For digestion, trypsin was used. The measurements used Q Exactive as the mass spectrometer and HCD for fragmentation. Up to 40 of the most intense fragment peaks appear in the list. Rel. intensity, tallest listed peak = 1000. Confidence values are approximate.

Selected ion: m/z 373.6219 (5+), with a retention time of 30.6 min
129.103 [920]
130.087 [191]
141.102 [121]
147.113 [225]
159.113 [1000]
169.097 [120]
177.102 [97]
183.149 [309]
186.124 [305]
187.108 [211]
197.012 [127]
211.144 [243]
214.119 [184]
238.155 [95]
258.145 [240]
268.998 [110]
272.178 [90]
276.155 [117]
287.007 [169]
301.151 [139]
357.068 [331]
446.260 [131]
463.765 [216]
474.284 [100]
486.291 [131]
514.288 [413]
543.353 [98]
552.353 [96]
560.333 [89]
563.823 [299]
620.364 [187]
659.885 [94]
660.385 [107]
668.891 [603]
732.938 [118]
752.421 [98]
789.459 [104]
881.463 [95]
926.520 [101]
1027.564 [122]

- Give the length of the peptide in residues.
  The peptide is 16 residues long.

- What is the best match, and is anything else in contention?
  SVNVKPLVTHRFPLEK
Estimated probability: 99%
Other candidates: none

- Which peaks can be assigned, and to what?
  a2 (159.11); y1-H2O (129.10); y11(2+) (668.89); y8(2+) (514.29); PL-CO internal (183.15); VN-CO internal (186.12); y9(2+) (563.82); PL internal (211.14); y2-H2O (258.15); y1 (147.11); y7(2+) (463.77); b2 (187.11); y1-NH3 (130.09); y10(2+) (620.36); VN internal (214.12); b3 (301.15); y11(3+) (446.26); y4 (486.29); y8 (1027.56); b2-H2O (169.10); y12(2+) (732.94); y2 (276.16); y11-H2O(2+) isotope (660.39); y6 (789.46); y7 (926.52); y11-H2O(2+) (659.89)

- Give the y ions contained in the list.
  y1, y2, y4, y6, y7, y8, y9, y10, y11 and y12.